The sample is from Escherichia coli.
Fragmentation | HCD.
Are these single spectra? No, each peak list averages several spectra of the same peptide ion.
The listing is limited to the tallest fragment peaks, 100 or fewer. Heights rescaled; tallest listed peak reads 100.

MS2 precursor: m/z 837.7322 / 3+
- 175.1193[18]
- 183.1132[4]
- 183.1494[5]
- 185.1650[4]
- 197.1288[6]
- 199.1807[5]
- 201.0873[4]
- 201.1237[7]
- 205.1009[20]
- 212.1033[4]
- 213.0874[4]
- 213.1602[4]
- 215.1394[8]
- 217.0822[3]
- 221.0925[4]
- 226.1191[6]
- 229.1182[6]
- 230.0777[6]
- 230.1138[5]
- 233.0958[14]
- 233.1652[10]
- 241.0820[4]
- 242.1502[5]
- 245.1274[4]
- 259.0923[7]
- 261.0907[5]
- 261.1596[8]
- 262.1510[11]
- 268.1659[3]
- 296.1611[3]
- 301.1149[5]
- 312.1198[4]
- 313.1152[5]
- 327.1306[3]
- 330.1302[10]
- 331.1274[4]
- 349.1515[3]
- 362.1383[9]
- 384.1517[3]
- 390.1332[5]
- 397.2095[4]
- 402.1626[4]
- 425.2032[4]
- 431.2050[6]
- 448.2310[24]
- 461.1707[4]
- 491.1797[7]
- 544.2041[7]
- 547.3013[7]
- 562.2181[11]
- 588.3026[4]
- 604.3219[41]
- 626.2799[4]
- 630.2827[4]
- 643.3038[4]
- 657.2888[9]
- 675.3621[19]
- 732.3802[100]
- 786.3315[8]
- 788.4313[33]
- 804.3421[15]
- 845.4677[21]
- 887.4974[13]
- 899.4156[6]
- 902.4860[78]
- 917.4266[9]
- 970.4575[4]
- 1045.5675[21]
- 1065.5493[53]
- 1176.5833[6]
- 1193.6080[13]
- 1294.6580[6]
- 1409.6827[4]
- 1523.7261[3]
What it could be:
  TMEEALELANDTQYGLGAGVWSR (near certain)
Calculated mass: 2510.1748 Da | Bond coverage: 20 of 22 | Order not shown by the fragments: T1-M2, L6-E7
Ion assignments: 175.1193 is y1 | 201.0873 is int. EA | 205.1009 is a2 | 212.1033 is int. TQ-H2O | 217.0822 is int. DT | 221.0925 is int. YG | 230.0777 is int. ND | 230.1138 is int. TQ | 233.0958 is b2 | 241.0820 is int. EE-H2O | 242.1502 is int. LGA | 245.1274 is y2-NH3 | 259.0923 is int. EE | 261.0907 is int. ME | 262.1510 is y2 | 301.1149 is int. AND | 312.1198 is int. EEA-H2O | 313.1152 is int. NDT-H2O | 330.1302 is int. EEA | 331.1274 is int. NDT | 349.1515 is int. QYG | 362.1383 is b3 | 390.1332 is int. MEE | 402.1626 is int. ANDT | 431.2050 is y3-NH3 | 448.2310 is y3 | 461.1707 is int. MEEA | 491.1797 is b4 | 544.2041 is b5-H2O | 547.3013 is y4 | 562.2181 is b5 | 588.3026 is y11-H2O²⁺ | 604.3219 is y5 | 657.2888 is b6-H2O | 675.3621 is y6 | 732.3802 is y7 | 786.3315 is b7-H2O | 804.3421 is b7 | 845.4677 is y8 | 899.4156 is b8-H2O | 902.4860 is y9 | 917.4266 is b8 | 970.4575 is b9-H2O | 1065.5493 is y10 | 1176.5833 is y11-NH3 | 1193.6080 is y11 | 1294.6580 is y12 | 1409.6827 is y13 | 1523.7261 is y14